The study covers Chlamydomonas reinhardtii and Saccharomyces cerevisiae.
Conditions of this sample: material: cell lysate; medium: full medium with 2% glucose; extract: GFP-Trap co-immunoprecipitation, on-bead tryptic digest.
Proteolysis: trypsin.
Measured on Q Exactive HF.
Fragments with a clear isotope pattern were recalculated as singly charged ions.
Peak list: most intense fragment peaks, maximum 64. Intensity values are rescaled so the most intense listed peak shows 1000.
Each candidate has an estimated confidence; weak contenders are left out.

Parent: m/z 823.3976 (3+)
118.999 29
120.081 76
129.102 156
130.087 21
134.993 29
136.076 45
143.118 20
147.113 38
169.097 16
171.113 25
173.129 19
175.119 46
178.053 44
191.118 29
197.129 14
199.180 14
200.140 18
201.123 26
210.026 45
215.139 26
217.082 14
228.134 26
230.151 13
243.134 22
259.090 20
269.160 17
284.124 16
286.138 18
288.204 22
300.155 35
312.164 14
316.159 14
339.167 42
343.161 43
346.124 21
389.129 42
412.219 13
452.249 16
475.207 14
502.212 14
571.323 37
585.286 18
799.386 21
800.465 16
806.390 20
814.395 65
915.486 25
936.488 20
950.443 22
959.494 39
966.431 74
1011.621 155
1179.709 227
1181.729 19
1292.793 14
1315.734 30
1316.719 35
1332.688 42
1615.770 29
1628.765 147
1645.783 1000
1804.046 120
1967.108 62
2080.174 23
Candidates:
1. QAMANTKVM[+15.9949]C[+57.0215]AAM[+15.9949]LDTKGPEIR [outside chance]
2. QAM[+15.9949]ANTKVMC[+57.0215]AAM[+15.9949]LDTKGPEIR [outside chance]
3. QAM[+15.9949]ANTKVM[+15.9949]C[+57.0215]AAMLDTKGPEIR [outside chance]
The fragments leave the site open.
Assignments under the best match: 175.119 y1, 288.204 y2, 571.323 y5, 800.465 y7, 915.486 y8